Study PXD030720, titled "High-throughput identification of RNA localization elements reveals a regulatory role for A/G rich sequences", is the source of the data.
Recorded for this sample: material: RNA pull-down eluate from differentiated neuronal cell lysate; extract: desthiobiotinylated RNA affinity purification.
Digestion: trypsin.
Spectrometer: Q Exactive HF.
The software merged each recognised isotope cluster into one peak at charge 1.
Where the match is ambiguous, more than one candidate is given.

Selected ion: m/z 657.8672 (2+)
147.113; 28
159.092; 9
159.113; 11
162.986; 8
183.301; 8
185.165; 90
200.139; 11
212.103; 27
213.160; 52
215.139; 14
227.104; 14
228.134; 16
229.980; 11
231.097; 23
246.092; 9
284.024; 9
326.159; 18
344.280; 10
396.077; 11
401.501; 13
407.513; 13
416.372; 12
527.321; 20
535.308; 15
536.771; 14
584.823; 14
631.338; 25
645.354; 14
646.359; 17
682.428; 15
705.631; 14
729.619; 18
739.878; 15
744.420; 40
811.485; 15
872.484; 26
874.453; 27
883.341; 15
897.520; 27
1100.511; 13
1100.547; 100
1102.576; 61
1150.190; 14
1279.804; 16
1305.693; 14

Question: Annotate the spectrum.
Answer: y1 +K (147.113), y5 (631.338), y6 +I (744.420), y7 +Q (872.484), y9 +TE (1102.576), b2 +VL (213.160), a2 (185.165)

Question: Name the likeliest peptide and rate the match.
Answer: VLTEQIENLQK - confident, 99%

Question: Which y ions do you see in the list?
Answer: y1, y5, y6, y7 and y9.

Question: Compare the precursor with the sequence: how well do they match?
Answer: The error is +0.6 ppm, given a calculated m/z of 657.8668.